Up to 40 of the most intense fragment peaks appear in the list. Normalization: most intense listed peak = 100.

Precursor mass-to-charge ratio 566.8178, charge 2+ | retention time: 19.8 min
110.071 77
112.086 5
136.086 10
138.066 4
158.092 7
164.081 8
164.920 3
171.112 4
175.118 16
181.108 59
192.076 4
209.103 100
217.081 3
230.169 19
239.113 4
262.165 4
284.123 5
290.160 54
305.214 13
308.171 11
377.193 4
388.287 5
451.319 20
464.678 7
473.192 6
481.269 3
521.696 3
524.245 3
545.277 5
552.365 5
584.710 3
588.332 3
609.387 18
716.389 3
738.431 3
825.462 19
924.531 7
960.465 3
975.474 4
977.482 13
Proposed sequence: HAVSEGTK(+304.21)
Confidence: 0.99
Other contenders: nothing close
Chemical formula: C42[13C]7H82N12[15N]2O16 | Calculated monoisotopic mass: 1131.6209 Da | Precursor mass error: +0.2 ppm | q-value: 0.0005 | Precursor neutral mass: 1131.621 Da
Peak assignments: 451.319 = y1; 552.365 = y2; 609.387 = y3; 738.431 = y4; 825.462 = y5; 924.531 = y6; 209.103 = b2; 308.171 = b3; 524.245 = b5; 290.160 = b3-H2O; 377.193 = b4-H2O; 181.108 = a2; 171.112 = internal AV; 217.081 = internal SE; 110.071 = immonium H; 305.214 = intact tag

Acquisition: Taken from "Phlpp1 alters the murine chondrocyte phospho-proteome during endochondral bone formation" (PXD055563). The analysed material came from Mus musculus. Experimental condition: material: chondrocytes; extract: total protein (unenriched); fraction: 12. Digestion: trypsin. Analysis was carried out on Orbitrap Fusion Lumos.